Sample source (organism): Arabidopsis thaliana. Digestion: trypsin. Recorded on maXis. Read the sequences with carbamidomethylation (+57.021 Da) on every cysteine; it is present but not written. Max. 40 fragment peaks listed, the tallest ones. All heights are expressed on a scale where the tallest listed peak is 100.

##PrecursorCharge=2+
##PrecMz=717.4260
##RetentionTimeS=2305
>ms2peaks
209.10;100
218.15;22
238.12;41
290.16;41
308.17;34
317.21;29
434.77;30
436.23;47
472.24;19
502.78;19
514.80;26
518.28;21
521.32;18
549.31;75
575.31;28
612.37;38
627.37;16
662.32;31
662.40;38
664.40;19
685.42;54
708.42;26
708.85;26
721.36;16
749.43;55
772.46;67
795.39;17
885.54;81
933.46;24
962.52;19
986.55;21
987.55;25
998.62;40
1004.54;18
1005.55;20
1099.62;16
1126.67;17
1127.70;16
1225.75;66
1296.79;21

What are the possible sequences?
1. HAVQLLSPASIVAK | 99%

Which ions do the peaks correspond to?
209.10 [b2], 218.15 [y2], 290.16 [b3-H2O], 308.17 [b3], 317.21 [y3], 434.77 [y9-NH3^2], 436.23 [b4], 502.78 [b10^2], 521.32 [a5], 549.31 [b5], 662.40 [b6], 685.42 [y7], 708.42 [parent-H2O^2], 749.43 [b7], 772.46 [y8], 885.54 [y9], 986.55 [b10-H2O], 987.55 [b10-H2O M+1], 998.62 [y10], 1004.54 [b10], 1005.55 [b10 M+1], 1099.62 [b11-H2O], 1126.67 [y11], 1225.75 [y12], 1296.79 [y13]

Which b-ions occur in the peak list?
b2, b3, b4, b5, b6, b7 and b10.

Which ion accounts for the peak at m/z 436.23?
m/z 436.23 is assigned as b4, that is, the first 4 residues (HAVQ), charge 1+.